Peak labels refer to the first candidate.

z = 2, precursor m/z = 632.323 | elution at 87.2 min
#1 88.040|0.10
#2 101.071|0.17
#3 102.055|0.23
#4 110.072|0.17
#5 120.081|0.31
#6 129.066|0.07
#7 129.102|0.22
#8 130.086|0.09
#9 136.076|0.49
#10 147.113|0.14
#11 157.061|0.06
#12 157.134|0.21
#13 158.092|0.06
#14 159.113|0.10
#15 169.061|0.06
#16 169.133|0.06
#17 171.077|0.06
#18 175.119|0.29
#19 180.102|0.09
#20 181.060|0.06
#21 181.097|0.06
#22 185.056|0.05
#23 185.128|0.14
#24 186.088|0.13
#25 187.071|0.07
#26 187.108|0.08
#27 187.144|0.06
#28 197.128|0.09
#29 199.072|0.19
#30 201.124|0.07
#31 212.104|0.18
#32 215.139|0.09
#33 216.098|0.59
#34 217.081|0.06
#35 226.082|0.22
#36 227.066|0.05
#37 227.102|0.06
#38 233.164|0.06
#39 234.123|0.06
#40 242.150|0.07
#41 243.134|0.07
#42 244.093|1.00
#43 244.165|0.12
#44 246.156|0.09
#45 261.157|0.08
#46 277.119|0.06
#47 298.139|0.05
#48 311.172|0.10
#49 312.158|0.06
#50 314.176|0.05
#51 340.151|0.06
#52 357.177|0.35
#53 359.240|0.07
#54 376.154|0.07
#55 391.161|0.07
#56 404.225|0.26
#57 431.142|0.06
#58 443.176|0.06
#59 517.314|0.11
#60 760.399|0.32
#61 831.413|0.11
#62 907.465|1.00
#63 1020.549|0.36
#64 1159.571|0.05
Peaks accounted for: 175.119 -> y1, 246.156 -> y2, 404.225 -> y4, 517.314 -> y5, 760.399 -> y7, 907.465 -> y8, 1020.549 -> y9, 244.093 -> b2, 357.177 -> b3, 158.092 -> y1-NH3, 226.082 -> b2-H2O, 227.066 -> b2-NH3, 340.151 -> b3-NH3, 216.098 -> a2, 215.139 -> int. EI-CO, 243.134 -> int. EI, 277.119 -> int. FE, 391.161 -> int. FEN, 102.055 -> Imm-E, 120.081 -> Imm-F
Best hit: NEIFENIGTAR (prob. 99%)
Molecular formula: C54H86N16O19
Intensity explained: 56%
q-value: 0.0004
Protein match: CYtochrome P450 family (cyp-14a5, Q27531)
Protein positions: 326-336
Taxon: Caenorhabditis elegans
Observed mass: 1262.631 Da
Stretches of unproven order: N1-E2, E5-N6, G8-T9

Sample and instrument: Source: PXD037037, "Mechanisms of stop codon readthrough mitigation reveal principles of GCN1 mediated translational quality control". Species in the dataset: Caenorhabditis elegans and Homo sapiens. The peptides come from proteins digested with trypsin. Acquisition details: instrument Q Exactive HF, fragmentation HCD.